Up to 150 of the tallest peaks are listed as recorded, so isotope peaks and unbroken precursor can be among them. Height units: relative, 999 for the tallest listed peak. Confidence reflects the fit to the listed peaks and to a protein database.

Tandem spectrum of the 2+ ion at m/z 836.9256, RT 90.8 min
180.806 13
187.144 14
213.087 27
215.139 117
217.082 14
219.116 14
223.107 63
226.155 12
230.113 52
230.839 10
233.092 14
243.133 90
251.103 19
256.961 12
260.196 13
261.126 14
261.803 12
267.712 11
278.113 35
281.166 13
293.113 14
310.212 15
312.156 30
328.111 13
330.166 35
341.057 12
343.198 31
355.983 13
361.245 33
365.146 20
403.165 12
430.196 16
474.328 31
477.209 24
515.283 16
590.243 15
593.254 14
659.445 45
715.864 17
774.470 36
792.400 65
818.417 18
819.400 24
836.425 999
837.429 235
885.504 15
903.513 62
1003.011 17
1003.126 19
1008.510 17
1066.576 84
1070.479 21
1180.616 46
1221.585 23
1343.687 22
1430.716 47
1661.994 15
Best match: IESYNYEDGKLTIK 99%
Modified residues: none
Formula: C75H117N17O26
Specificity: one end was not made by the enzyme
Order taken from the database: I1-E2, G9-K10, I13-K14
Labelled peaks:
- a2, 215.139
- ES internal, 217.082
- SY-CO internal, 223.107
- SY-H2O internal, 233.092
- b2, 243.133
- SY internal, 251.103
- y2, 260.196
- YN internal, 278.113
- YE internal, 293.113
- b3-H2O, 312.156
- b3, 330.166
- y3, 361.245
- SYN internal, 365.146
- EDGK internal, 430.196
- y4, 474.328
- b5-NH3, 590.243
- y6, 659.445
- y12(2+), 715.864
- y7, 774.470
- y8-H2O, 885.504
- y8, 903.513
- y9, 1066.576
- y10, 1180.616
- y11, 1343.687
- y12, 1430.716

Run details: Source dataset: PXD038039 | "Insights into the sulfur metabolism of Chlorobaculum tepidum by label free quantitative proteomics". Species: Chlorobaculum tepidum TLS. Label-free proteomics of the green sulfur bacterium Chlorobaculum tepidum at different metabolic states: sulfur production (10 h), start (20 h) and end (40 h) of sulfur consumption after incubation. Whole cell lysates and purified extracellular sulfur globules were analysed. Recorded for this sample: material: whole cell lysate; time: 20 hours post incubation. Digestion: trypsin. Fragmentation method: HCD.